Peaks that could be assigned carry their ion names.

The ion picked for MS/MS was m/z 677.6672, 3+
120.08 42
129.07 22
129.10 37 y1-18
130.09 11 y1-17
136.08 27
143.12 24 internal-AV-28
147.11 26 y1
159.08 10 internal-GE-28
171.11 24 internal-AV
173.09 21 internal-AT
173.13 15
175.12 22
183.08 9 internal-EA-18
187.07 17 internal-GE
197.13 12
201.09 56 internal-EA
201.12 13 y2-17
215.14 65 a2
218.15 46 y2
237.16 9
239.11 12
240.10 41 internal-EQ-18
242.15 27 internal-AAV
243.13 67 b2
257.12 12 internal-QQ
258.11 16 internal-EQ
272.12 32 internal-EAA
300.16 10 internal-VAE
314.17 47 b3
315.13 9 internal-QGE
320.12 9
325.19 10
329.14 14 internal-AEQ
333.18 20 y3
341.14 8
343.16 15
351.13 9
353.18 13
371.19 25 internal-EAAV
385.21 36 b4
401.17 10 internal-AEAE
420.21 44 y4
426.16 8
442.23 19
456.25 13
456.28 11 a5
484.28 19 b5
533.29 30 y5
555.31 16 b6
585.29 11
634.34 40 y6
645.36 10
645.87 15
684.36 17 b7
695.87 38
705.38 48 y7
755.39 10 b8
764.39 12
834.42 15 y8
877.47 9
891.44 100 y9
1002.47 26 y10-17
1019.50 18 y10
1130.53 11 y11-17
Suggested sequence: LEAAVAEAEQQGEATLSDAK
P(correct): 0.99
Formula: C84H139N23O35; Error: -0.3 ppm; Intensity explained: 76%; Backbone bonds with an ion: 17 of 19; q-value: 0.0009; Protein match: Keratin, type II cuticular Hb4 (KRT84, Q9NSB2); Protein positions: 405-424; Organism: Homo sapiens; Observed mass: 2029.980 Da; Residues the ladder does not order: L1-E2, E9-Q10

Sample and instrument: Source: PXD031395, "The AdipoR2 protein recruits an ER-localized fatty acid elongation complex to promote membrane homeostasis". Species in the dataset: Caenorhabditis elegans and Homo sapiens. The sample: strain: HEK293; material: cells; extract: anti-HA immunoprecipitate; method: Q Exactive HF, HCD. Proteins were proteolysed with trypsin. Ion dissociation was performed by HCD.